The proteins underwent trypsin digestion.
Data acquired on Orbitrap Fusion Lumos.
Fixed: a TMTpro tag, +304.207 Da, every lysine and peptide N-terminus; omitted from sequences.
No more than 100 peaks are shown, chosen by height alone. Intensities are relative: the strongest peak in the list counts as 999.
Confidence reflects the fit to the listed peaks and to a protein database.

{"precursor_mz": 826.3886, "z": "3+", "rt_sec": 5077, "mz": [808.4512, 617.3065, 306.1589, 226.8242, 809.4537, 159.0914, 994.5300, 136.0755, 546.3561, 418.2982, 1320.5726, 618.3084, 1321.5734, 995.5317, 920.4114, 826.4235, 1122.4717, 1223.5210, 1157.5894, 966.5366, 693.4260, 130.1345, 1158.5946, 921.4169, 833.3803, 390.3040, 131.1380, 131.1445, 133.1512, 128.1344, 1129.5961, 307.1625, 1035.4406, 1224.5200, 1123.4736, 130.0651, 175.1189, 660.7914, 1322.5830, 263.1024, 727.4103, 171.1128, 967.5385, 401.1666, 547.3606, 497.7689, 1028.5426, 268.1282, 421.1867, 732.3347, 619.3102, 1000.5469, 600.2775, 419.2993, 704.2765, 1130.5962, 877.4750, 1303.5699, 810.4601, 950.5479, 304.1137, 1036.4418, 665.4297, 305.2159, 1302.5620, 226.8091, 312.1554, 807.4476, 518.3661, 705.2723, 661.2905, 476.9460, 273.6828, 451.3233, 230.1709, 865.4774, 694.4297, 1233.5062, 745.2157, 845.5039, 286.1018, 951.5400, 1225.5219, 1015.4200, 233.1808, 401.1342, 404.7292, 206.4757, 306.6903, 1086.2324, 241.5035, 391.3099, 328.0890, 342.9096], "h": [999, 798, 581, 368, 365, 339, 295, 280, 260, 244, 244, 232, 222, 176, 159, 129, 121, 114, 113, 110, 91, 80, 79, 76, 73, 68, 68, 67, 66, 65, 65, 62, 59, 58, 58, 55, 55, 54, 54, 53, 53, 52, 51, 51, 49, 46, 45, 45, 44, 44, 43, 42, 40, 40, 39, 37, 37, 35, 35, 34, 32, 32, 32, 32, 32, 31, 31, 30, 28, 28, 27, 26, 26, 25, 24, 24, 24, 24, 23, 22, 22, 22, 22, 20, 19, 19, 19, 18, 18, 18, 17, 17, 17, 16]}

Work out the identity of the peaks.
175.1189 is y1 +R | 306.1589 is y2 +M | 421.1867 is y3 +D | 617.3065 is y5 +PV | 732.3347 is y6 +D | 833.3803 is y7 +T | 920.4114 is y8 +S | 1035.4406 is y9 +D | 1122.4717 is y10 +S | 1223.5210 is y11 +T | 1320.5726 is y12 +P | 660.7914 is y12^2+ | 418.2982 is b1 +I | 546.3561 is b2 +Q | 693.4260 is b3 +F | 808.4512 is b4 +D | 994.5300 is b5 +W | 1157.5894 is b6 +Y | 600.2775 is y5-NH3 | 1302.5620 is y12-H2O | 390.3040 is a1 | 518.3661 is a2 | 665.4297 is a3 | 966.5366 is a5 | 1129.5961 is a6 | 263.1024 is int(FD) | 286.1018 is int(TSD-H2O) | 304.1137 is int(TSD) | 312.1554 is int(DPV) | 401.1666 is int(PTSD) | 136.0755 is imm Y | 159.0914 is imm W | 305.2159 is tag ion | 128.1344 is reporter | 130.1345 is reporter | 131.1380 is reporter | 131.1445 is reporter | 133.1512 is reporter | 307.1625 is y2 13C | 391.3099 is a1 13C | 419.2993 is b1 13C | 547.3606 is b2 13C | 618.3084 is y5 13C | 619.3102 is y5 13C2 | 661.2905 is y12^2+ 13C | 694.4297 is b3 13C | 809.4537 is b4 13C | 810.4601 is b4 13C2 | 921.4169 is y8 13C | 967.5385 is a5 13C | 995.5317 is b5 13C | 1036.4418 is y9 13C | 1123.4736 is y10 13C | 1130.5962 is a6 13C | 1158.5946 is b6 13C | 1224.5200 is y11 13C | 1225.5219 is y11 13C2 | 1303.5699 is y12-H2O 13C | 1321.5734 is y12 13C | 1322.5830 is y12 13C2

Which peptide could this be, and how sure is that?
{"IQFDWYPTSDSTDPVDMR": 0.99}

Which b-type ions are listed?
b1, b2, b3, b4, b5 and b6.

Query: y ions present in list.
y1, y2, y3, y5, y6, y7, y8, y9, y10, y11 and y12.